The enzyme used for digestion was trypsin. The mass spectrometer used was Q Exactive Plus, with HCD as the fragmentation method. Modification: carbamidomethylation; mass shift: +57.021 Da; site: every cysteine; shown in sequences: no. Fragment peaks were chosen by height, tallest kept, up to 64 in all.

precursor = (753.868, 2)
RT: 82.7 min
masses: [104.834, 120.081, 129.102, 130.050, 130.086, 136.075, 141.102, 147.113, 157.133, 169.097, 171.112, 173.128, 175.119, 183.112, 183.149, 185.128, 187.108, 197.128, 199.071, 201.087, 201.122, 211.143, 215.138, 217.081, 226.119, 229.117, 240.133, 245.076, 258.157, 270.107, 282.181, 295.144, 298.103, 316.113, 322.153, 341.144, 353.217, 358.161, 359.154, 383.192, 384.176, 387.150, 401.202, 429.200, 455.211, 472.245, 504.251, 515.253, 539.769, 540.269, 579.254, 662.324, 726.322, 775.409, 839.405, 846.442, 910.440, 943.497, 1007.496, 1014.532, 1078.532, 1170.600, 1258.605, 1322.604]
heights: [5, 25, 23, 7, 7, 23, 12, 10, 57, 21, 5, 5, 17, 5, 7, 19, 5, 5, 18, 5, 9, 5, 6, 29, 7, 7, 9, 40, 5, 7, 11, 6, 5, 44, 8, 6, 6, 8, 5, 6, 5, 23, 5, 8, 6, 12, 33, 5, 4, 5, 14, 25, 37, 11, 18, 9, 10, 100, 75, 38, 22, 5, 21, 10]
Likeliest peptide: ALDEAPAIFQEM[+15.9949]R
Confidence: 0.99
Modified residues: oxidation on M12
Calculated mass: 1505.7184 Da
Share of listed intensity explained: 66%
Cleavages seen: 9 of 12
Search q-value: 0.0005
Order not shown by the fragments: A1-L2, D3-E4, Q10-E11
Peak labels: 175.119 is y1, 322.153 is y2, 579.254 is y4, 726.322 is y5, 839.405 is y6, 910.440 is y7, 1007.496 is y8, 504.251 is y8 2+, 1078.532 is y9, 539.769 is y9 2+, 1322.604 is y11, 185.128 is b2, 429.200 is b4, 258.157 is y2-CH4SO, 515.253 is y4-CH4SO, 662.324 is y5-CH4SO, 775.409 is y6-CH4SO, 846.442 is y7-CH4SO, 943.497 is y8-CH4SO, 1014.532 is y9-CH4SO, 1258.605 is y11-CH4SO, 157.133 is a2, 401.202 is a4, 240.133 is int. APA, 282.181 is int. PAI, 298.103 is int. DEA-H2O, 316.113 is int. DEA, 353.217 is int. APAI, 358.161 is int. LDE, 120.081 is F immonium, 540.269 is y9 2+ iso1